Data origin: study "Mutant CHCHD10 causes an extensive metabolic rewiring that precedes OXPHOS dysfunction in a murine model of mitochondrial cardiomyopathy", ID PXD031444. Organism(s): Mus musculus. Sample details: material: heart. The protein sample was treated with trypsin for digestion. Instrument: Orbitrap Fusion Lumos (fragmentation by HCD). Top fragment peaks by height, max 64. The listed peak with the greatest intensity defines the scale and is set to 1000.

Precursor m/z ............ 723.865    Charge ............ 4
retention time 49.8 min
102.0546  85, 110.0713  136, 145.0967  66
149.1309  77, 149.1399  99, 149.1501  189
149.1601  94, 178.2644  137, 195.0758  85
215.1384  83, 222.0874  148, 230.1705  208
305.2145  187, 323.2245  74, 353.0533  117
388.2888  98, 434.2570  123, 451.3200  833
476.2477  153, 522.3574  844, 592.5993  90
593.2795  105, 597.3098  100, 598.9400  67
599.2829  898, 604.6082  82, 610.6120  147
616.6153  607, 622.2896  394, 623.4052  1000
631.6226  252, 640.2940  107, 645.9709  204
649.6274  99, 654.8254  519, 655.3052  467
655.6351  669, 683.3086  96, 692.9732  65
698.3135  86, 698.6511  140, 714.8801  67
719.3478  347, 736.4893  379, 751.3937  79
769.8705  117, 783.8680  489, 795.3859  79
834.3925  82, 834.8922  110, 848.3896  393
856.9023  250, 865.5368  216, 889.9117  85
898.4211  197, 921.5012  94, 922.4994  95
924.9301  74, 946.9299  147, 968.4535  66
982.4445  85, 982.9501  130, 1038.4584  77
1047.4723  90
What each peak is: imm E (102.0546), whole tag (305.2145), b1 (434.2570), y1 (451.3200), b5++ (476.2477), y2 (522.3574), b7++ (597.3098), y3 (623.4052), b8++ (654.8254), b9++ (719.3478), y4 (736.4893), b10++ (783.8680), b4 (795.3859), b11++ (848.3896), y5 (865.5368)
Best hit: (tmtpro)-EMTERLEDEEEM(ox)NAELTAK(tmtpro), 0.90
Calculated monoisotopic mass: 2891.4026 Da
Backbone bonds with an ion: 13 of 18